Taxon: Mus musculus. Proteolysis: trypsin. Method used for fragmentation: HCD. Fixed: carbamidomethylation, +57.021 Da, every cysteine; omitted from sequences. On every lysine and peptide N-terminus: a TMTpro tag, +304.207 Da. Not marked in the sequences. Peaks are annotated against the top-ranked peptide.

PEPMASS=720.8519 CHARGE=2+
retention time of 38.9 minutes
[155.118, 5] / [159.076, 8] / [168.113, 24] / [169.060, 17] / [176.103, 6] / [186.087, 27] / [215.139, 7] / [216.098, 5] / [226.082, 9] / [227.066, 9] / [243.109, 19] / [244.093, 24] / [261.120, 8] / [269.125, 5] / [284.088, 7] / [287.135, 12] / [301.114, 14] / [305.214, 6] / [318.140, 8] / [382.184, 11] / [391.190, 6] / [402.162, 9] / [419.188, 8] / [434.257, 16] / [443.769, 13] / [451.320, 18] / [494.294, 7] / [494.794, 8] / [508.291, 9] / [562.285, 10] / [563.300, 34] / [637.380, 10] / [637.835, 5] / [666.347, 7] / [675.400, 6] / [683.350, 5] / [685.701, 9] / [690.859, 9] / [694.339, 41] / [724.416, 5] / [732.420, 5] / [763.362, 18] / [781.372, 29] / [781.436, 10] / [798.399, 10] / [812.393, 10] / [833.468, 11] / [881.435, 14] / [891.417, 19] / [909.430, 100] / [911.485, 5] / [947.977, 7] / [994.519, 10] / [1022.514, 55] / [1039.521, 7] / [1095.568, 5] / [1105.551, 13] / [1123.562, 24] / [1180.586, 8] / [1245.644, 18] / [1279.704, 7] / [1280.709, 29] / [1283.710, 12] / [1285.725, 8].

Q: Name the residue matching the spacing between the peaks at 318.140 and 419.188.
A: That is a gap of 101.048, so it matches threonine (T) (residue mass 101.048).

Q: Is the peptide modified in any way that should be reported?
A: None to report.

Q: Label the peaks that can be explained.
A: TG internal at 159.076, GQ internal at 186.087, LT internal at 215.139, SQ internal at 216.098, y2-H2O+ at 243.109, y2-NH3+ at 244.093, y2+ at 261.120, TGQ-H2O internal at 269.125, TGQ internal at 287.135, y3-NH3+ at 301.114, intact tag at 305.214, y3+ at 318.140, y4-NH3+ at 402.162, y4+ at 419.188, b1+ at 434.257, b2+ at 563.300, a3+ at 666.347, b3+ at 694.339, b4-H2O+ at 763.362, b4+ at 781.372, a5+ at 881.435, b5-H2O+ at 891.417, b5+ at 909.430, a6+ at 994.519, b6+ at 1022.514, a7+ at 1095.568, b7-H2O+ at 1105.551, b7+ at 1123.562, b8+ at 1180.586

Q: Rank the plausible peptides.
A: EEMSQLTGQN, 99%

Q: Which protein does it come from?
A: Keratin, type I cytoskeletal 9 (Krt9, Q6RHW0), residues 272 to 281; the same sequence is also encoded elsewhere (other genes: 1).